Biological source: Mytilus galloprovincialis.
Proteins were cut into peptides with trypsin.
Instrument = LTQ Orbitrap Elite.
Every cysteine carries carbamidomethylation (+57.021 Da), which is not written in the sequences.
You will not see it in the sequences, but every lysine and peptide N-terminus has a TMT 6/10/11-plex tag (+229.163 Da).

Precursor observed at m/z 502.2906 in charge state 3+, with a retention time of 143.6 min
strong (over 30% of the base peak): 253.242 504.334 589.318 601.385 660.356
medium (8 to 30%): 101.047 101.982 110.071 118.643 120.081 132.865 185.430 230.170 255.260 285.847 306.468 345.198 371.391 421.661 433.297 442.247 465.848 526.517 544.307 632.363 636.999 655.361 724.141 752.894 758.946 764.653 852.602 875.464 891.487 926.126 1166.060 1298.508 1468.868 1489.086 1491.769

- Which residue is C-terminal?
  Lysine [K].

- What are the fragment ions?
  433.297 = y2; 504.334 = y3; 601.385 = y4; 345.198 = b1; 442.247 = b2; 589.318 = b3; 660.356 = b4; 632.363 = a4; 120.081 = immonium F; 230.170 = tag ion

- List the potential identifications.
  DPFAPFPAGK
Assignment confidence: high, 99%

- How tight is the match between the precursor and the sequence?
  The m/z calculates to 502.2903, so the error is +0.5 ppm.

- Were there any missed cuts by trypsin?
  No.